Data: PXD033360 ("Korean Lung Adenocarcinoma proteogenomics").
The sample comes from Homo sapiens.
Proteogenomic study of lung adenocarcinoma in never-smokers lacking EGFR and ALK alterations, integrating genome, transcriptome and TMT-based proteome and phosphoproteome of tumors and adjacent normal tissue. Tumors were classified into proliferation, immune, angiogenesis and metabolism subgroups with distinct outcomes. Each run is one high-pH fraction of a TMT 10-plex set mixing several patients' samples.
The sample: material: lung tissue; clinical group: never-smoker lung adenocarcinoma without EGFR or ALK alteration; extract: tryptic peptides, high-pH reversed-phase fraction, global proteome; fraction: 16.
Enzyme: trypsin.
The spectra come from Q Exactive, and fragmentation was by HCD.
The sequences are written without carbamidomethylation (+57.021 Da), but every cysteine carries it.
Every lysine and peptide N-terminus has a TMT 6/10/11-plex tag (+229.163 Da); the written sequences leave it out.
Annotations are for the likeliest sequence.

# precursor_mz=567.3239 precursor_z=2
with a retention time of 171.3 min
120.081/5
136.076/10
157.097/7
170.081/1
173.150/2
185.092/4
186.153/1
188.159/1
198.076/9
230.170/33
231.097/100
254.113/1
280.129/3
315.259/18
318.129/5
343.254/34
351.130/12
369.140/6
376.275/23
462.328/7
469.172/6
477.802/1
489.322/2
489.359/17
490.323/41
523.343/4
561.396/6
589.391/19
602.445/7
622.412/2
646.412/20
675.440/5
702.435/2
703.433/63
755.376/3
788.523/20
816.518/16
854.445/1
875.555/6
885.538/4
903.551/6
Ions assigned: 231.097 [y2 +PD], 318.129 [y3 +S], 343.254 [b1 +I], 490.323 [b2 +F], 589.391 [b3 +V], 646.412 [b4 +G], 703.433 [b5 +G], 816.518 [b6 +L], 903.551 [b7 +S], 885.538 [b7-H2O], 315.259 [a1], 462.328 [a2], 561.396 [a3], 675.440 [a5], 788.523 [a6], 875.555 [a7], 157.097 [internal VG], 185.092 [internal SP], 120.081 [imm(F)], 230.170 [tag ion]
Interpretation: IFVGGLSPD
How sure: 99%
Alternative assignments: none found
Modifications: only the fixed ones
Elemental formula: C50[13C]4H85N10[15N]O15
Monoisotopic mass: 1132.6331 Da
Precursor error: +0.1 ppm
Share of listed intensity explained: 78%
Backbone bonds with an ion: 7 of 8
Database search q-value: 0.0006
Organism: Homo sapiens
Measured neutral mass: 1132.633 Da
Cleavage: one end was not made by the enzyme
Residues the ladder does not order: P8-D9